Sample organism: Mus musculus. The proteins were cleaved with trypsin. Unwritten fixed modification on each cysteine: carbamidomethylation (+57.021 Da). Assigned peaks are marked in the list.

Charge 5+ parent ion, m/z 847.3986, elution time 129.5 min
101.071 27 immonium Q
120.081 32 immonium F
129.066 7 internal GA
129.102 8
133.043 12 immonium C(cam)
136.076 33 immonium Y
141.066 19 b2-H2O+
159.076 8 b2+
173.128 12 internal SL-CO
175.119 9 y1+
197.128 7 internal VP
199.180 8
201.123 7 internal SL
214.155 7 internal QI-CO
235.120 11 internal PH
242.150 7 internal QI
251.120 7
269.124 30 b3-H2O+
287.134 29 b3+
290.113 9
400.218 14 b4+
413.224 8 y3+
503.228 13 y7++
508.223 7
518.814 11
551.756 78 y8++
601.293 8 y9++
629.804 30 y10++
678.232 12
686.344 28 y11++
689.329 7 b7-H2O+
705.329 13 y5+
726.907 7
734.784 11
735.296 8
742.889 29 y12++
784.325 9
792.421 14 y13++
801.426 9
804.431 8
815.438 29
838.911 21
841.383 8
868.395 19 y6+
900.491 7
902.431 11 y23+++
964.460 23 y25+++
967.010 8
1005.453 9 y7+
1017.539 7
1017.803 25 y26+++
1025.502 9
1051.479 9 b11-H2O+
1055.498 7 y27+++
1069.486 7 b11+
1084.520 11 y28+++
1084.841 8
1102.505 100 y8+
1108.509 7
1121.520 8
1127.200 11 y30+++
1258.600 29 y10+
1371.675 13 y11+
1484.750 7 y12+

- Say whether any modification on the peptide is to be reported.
  Yes, the peptide carries oxidation on M17.

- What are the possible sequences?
  1. GTQIGSYFGASLCSVDM[Oxidation]DRDGSTDLVLIGVPHYYEHTR (prob. 0.99)

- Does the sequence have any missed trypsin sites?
  Cleavage did not occur after R19; the total is 1.

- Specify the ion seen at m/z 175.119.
  Ion: y1+. m/z: 175.119. Corresponds to the last residue (R), charge 1+.

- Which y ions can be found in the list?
  y1, y3, y5, y6, y7, y8, y9, y10, y11, y12, y13, y23, y25, y26, y27, y28 and y30.